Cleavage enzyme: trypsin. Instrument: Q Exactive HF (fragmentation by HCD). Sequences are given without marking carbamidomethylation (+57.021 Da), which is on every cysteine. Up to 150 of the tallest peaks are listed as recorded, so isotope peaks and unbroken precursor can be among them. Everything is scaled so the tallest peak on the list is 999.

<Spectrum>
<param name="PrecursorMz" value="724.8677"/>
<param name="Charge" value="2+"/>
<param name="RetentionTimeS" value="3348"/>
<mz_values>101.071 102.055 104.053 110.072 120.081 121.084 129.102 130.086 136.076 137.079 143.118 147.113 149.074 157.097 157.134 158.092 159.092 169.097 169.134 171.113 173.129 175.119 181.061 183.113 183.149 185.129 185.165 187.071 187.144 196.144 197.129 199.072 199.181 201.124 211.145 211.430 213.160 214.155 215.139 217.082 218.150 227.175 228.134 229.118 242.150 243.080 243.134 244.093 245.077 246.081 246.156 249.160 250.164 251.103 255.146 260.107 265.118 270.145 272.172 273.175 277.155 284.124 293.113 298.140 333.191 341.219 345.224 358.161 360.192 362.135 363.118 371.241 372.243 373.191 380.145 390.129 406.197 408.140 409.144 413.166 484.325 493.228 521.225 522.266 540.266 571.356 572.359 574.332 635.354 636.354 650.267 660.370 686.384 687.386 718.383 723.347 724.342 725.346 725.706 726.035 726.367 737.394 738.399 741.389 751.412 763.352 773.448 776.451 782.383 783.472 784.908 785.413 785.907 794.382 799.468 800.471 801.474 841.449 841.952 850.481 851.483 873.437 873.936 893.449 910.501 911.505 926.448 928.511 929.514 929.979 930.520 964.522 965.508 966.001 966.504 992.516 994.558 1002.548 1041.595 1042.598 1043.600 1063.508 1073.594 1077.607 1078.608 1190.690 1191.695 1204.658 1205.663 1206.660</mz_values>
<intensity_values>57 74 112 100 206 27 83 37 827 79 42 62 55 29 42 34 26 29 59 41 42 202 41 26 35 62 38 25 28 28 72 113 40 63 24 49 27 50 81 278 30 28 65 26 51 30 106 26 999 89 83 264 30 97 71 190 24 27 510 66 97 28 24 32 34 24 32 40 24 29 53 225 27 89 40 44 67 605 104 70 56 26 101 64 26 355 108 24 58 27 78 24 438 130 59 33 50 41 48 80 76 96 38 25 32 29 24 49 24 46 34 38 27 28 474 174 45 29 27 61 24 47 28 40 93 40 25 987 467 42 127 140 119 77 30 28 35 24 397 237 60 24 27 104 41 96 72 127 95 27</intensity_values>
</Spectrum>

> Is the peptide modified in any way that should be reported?
None.

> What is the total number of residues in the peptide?
The peptide has 12 residues.

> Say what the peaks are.
175.119 → y1 +R
272.172 → y2 +P
371.241 → y3 +V
484.325 → y4 +I
571.356 → y5 +S
686.384 → y6 +D
799.468 → y7 +L
928.511 → y8 +E
1041.595 → y9 +I
1204.658 → y10 +Y
245.077 → b2 +DE
408.140 → b3 +Y
521.225 → b4 +I
650.267 → b5 +E
763.352 → b6 +L
158.092 → y1-NH3
255.146 → y2-NH3
910.501 → y8-H2O
390.129 → b3-H2O
217.082 → a2
380.145 → a3
493.228 → a4
169.134 → internal-VP-CO
173.129 → internal-SI-CO
183.113 → internal-SI-H2O
185.165 → internal-IV-CO
197.129 → internal-VP
201.124 → internal-SI
213.160 → internal-IV
215.139 → internal-IE-CO
229.118 → internal-LD
243.134 → internal-IE
249.160 → internal-YI-CO
265.118 → internal-EY-CO
277.155 → internal-YI
293.113 → internal-EY
358.161 → internal-ELD
406.197 → internal-EYI
102.055 → Imm-E
136.076 → Imm-Y
137.079 → Imm-Y M+1
246.081 → b2 M+1
250.164 → internal-YI-CO M+1
273.175 → y2 M+1
372.243 → y3 M+1
409.144 → b3 M+1
572.359 → y5 M+1
687.386 → y6 M+1
800.471 → y7 M+1
801.474 → y7 M+2
911.505 → y8-H2O M+1
929.514 → y8 M+1
930.520 → y8 M+2
1042.598 → y9 M+1
1043.600 → y9 M+2
1205.663 → y10 M+1
1206.660 → y10 M+2

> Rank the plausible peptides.
1. DEYIELDSIVPR (99%)